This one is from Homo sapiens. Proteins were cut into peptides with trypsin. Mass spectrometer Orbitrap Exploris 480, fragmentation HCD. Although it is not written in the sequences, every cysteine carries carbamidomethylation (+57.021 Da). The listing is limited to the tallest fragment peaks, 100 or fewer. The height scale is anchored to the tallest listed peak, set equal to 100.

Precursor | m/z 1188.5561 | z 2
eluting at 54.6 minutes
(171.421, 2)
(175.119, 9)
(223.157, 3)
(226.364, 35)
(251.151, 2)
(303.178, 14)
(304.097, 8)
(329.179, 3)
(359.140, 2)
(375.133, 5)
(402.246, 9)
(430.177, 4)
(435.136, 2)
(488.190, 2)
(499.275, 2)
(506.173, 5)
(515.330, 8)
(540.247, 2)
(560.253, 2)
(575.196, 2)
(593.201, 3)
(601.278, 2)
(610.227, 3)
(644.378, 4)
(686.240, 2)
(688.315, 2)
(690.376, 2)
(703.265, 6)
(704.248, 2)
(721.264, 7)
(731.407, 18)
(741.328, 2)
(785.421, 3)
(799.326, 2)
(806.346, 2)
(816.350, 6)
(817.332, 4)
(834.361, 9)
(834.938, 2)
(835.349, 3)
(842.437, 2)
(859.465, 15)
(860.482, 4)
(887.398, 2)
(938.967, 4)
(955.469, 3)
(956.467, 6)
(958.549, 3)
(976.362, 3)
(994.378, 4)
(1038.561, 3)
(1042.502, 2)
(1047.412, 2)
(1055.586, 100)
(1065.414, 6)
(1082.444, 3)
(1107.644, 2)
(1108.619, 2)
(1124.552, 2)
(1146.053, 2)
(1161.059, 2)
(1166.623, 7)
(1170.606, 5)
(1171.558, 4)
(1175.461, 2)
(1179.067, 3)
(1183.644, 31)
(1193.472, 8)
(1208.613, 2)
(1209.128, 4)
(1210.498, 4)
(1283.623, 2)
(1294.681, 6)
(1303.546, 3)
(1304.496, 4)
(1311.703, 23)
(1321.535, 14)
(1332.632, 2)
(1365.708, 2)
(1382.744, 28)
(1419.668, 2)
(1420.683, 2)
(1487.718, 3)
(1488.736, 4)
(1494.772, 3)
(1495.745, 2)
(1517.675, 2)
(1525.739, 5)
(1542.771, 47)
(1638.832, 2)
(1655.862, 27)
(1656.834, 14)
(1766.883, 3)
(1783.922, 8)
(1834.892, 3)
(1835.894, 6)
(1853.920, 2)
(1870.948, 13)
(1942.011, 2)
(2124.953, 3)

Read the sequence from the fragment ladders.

With a charge of 2+, the precursor at m/z 1188.5561 amounts to 2375.098 Da as a neutral molecule.

y fragments, read from the C-terminus, starting with one water and one proton (19.018):
y1 175.119: +156.101 = R
y2 303.178: +128.059 = Q
y3 402.246: +99.068 = V
y4 515.330: +113.084 = L/I
y5 644.378: +129.048 = E
y6 731.407: +87.029 = S
y7 859.465: +128.058 = Q
y9 1055.586: +196.121 = a gap (could be P + V, in either order)
y10 1183.644: +128.058 = Q
y11 1311.703: +128.059 = Q
y12 1382.744: +71.041 = A
y13 1542.771: +160.027 = C(+57.02)
y14 1655.862: +113.091 = L/I
y15 1783.922: +128.060 = Q
y16 1870.948: +87.026 = S
Delta (MH+ - last y): 505.16 = an unresolved gap

b ladder, read from the N-terminal end, beginning with a proton (1.007):
b ion 304.097: +303.090 = an unresolved gap
b ion 435.136: +131.039 = M
b ion 506.173: +71.037 = A
b ion 593.201: +87.028 = S
b ion 721.264: +128.063 = Q
b ion 834.361: +113.097 = L/I
b ion 994.378: +160.017 = C(+57.02)
b ion 1065.414: +71.036 = A
b ion 1193.472: +128.058 = Q
b ion 1321.535: +128.063 = Q
b ion 1517.675: +196.140 = a gap (could be P + V, in either order)

Result: <303.090>MASQLCAQQ<196.140>QSELVQR, incomplete where a mass is shown. L = Leu or Ile.

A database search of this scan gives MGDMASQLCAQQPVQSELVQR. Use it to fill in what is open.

303.090: MGD, 303.089 by calculation
196.140: PV, 196.121 by calculation
Calculated mass 2375.103 Da; observed 2375.098 Da.

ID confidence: 99%
Identified fragments:
* 175.119 = y1
* 303.178 = y2
* 304.097 = b3
* 375.133 = internal-GDMA
* 402.246 = y3
* 435.136 = b4
* 488.190 = internal-CAQQ
* 506.173 = b5
* 515.330 = y4
* 575.196 = b6-H2O
* 593.201 = b6
* 644.378 = y5
* 703.265 = b7-H2O
* 704.248 = b7-NH3
* 721.264 = b7
* 731.407 = y6
* 816.350 = b8-H2O
* 817.332 = b8-NH3
* 834.361 = b8
* 842.437 = y7-NH3
* 859.465 = y7
* 976.362 = b9-H2O
* 994.378 = b9
* 1038.561 = y9-NH3
* 1047.412 = b10-H2O
* 1055.586 = y9
* 1065.414 = b10
* 1166.623 = y10-NH3
* 1175.461 = b11-H2O
* 1183.644 = y10
* 1193.472 = b11
* 1294.681 = y11-NH3
* 1304.496 = b12-NH3
* 1311.703 = y11
* 1321.535 = b12
* 1365.708 = y12-NH3
* 1382.744 = y12
* 1517.675 = b14
* 1525.739 = y13-NH3
* 1542.771 = y13
* 1638.832 = y14-NH3
* 1655.862 = y14
* 1766.883 = y15-NH3
* 1783.922 = y15
* 1853.920 = y16-NH3
* 1870.948 = y16
* 1942.011 = y17